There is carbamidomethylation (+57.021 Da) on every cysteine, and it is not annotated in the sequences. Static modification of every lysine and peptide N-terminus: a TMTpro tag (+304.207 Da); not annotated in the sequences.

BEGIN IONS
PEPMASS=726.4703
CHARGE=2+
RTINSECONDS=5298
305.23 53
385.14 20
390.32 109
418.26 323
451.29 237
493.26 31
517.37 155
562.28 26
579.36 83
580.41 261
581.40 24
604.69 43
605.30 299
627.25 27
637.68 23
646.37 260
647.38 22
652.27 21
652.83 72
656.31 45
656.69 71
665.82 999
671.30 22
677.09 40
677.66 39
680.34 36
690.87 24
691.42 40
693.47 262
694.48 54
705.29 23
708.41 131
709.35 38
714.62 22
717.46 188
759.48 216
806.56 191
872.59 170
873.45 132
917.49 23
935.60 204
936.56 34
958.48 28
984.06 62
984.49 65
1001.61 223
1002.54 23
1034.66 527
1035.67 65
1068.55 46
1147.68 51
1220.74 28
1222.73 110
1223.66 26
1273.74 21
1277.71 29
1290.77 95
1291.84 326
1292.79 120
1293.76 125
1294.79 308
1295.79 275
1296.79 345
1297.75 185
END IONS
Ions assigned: a1 = 390.32; b1 = 418.26; y1 = 451.29; b2 = 517.37; y2-H2O = 562.28; y2 = 580.41; y2 iso1 = 581.40; b3 = 646.37; b3 iso1 = 647.38; y3 = 693.47; y3 iso1 = 694.48; p-H2O²⁺ = 717.46; b4 = 759.48; y4 = 806.56; b5 = 872.59; y5-H2O = 917.49; y5 = 935.60; y5 iso1 = 936.56; b6 = 1001.61; b6 iso1 = 1002.54; y6 = 1034.66; y6 iso1 = 1035.67
Putative peptide: IVEILEK
Match probability: 0.99
Alternative assignments: n/a
Modified residues: only the fixed ones | Chemical formula: C55[13C]14H120N10[15N]4O18 | Calculated monoisotopic mass: 1450.9256 Da | Mass error: +0.3 ppm | Explained intensity: 44% | Backbone bonds with an ion: 6 of 6 | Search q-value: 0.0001 | Species: Streptomyces formicae | Precursor neutral mass: 1450.926 Da | Order taken from the database: none

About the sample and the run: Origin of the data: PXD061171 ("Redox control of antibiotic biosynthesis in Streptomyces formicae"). The sample is from Streptomyces formicae. The sample: material: whole-cell biomass; medium: SFM agar; time: 5 days growth. enzyme=trypsin. Peptides were fragmented with CID and the spectra were recorded on Orbitrap Eclipse. Fragments were measured at unit resolution, so match them within 0.5 m/z.